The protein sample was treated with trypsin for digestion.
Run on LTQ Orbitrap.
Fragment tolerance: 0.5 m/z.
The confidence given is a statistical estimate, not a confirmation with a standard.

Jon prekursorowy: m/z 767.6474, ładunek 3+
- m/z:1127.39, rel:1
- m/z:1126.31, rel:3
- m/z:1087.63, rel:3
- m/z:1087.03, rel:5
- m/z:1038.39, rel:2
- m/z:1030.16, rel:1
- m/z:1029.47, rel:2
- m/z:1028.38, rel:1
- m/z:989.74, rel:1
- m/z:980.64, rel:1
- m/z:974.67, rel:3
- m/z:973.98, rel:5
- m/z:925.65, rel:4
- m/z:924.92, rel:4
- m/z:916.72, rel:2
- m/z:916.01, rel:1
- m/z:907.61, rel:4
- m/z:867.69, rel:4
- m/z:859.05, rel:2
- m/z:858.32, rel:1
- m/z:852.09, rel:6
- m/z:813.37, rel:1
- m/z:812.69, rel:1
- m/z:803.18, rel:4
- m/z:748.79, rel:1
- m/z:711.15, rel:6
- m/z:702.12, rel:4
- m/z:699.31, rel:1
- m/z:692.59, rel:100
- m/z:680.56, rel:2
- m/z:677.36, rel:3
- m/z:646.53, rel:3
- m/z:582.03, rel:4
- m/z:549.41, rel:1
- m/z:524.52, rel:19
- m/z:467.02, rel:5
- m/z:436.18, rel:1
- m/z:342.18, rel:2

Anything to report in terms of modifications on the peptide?
Yes, the peptide carries phosphorylation on S7.

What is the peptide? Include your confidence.
1) GAPEDES[+79.9663]DEEDDRVGALFNR | 99%

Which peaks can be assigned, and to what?
467.02 y8^2; 524.52 y9^2; 582.03 y10^2; 646.53 y11^2; 677.36 y6; 692.59 y17^3 or y18-H3PO4^3; 711.15 y12^2; 803.18 y14-H3PO4^2; 852.09 y14^2; 907.61 y15-H2O^2; 916.72 y15^2; 973.98 y16^2; 1087.03 y18^2

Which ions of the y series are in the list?
y6, y8, y9, y10, y11, y12, y14, y15, y16 and y18.

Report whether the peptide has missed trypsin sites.
1, after R13.

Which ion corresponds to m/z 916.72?
The m/z 916.72 peak is y15^2, meaning the last 15 residues (ESDEEDDRVGALFNR), charge 2+.